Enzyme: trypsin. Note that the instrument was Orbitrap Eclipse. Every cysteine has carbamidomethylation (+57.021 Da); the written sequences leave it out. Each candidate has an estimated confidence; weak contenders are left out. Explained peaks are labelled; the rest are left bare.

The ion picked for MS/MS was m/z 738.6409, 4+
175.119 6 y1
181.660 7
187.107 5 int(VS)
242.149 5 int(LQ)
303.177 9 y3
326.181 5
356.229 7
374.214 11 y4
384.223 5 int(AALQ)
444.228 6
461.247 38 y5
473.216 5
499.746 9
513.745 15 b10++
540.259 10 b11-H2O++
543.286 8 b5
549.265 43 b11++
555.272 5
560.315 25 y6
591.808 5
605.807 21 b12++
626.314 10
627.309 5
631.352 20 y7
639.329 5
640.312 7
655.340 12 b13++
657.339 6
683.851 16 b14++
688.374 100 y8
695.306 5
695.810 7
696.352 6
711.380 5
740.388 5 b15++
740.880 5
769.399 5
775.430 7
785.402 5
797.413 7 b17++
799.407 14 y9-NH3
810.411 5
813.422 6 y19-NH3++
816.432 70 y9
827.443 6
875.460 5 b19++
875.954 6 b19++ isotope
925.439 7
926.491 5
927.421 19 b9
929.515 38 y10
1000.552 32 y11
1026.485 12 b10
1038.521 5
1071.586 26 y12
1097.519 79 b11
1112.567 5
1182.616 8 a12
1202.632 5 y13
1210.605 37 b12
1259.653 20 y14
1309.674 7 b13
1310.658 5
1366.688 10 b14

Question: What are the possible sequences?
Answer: TADVRPGDDVAIVGLGGVGMAALQGAVSAGAR
ID confidence: very strong
Other candidates: none found

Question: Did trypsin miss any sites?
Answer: None.